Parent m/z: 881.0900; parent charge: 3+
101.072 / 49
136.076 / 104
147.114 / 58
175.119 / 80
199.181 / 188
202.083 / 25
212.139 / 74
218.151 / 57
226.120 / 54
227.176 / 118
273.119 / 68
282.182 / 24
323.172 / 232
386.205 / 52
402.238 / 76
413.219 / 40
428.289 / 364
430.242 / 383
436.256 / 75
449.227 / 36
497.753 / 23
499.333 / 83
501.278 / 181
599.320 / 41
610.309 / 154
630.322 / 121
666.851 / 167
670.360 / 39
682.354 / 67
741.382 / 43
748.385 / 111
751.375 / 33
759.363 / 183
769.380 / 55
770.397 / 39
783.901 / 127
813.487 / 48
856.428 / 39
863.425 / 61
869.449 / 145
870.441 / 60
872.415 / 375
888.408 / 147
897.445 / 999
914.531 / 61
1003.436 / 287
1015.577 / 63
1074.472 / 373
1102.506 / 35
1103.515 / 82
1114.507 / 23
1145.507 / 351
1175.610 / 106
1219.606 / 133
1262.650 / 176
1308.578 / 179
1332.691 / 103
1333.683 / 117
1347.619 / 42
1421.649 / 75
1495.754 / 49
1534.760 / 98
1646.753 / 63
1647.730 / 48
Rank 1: IRGPEESQPPQLYAADEEEAPGTR at M+1
How sure: strong
Modified residues: none
Molecular formula: C112H174N32O42
Monoisotopic mass: 2639.2463 Da
Species: Homo sapiens
Observed mass: 2640.248 Da (M+1 peak)
Explained peaks:
101.072 / 49 [imm. Q]
136.076 / 104 [imm. Y]
147.114 / 58 [?]
175.119 / 80 [y1]
199.181 / 188 [?]
202.083 / 25 [?]
212.139 / 74 [?]
218.151 / 57 [?]
226.120 / 54 [int QP]
227.176 / 118 [?]
273.119 / 68 [?]
282.182 / 24 [?]
323.172 / 232 [int QPP]
386.205 / 52 [?]
402.238 / 76 [?]
413.219 / 40 [y4-NH3]
428.289 / 364 [?]
430.242 / 383 [y4]
436.256 / 75 [int PPQL]
449.227 / 36 [b8 2+]
497.753 / 23 [b9 2+]
499.333 / 83 [?]
501.278 / 181 [y5]
599.320 / 41 [int PPQLY]
610.309 / 154 [b11 2+]
630.322 / 121 [y6]
666.851 / 167 [b12 2+]
670.360 / 39 [int PPQLYA]
682.354 / 67 [b6]
741.382 / 43 [?]
748.385 / 111 [b13 2+]
751.375 / 33 [b7-H2O]
759.363 / 183 [y7]
769.380 / 55 [b7]
770.397 / 39 [?]
783.901 / 127 [b14 2+]
813.487 / 48 [?]
856.428 / 39 [?]
863.425 / 61 [?]
869.449 / 145 [a8]
870.441 / 60 [?]
872.415 / 375 [y16 2+]
888.408 / 147 [y8]
897.445 / 999 [b8]
914.531 / 61 [?]
1003.436 / 287 [y9]
1015.577 / 63 [?]
1074.472 / 373 [y10]
1102.506 / 35 [?]
1103.515 / 82 [?]
1114.507 / 23 [?]
1145.507 / 351 [y11]
1175.610 / 106 [?]
1219.606 / 133 [b11]
1262.650 / 176 [?]
1308.578 / 179 [y12]
1332.691 / 103 [b12]
1333.683 / 117 [?]
1347.619 / 42 [?]
1421.649 / 75 [y13]
1495.754 / 49 [b13]
1534.760 / 98 [?]
1646.753 / 63 [y15]
1647.730 / 48 [?]

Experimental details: Source organism: Homo sapiens. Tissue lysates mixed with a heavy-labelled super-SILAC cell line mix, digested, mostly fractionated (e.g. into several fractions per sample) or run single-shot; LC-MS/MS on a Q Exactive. Sample conditions: strain: HMEC; material: cell line. The peptides come from proteins digested with trypsin. Fragmentation was carried out by HCD.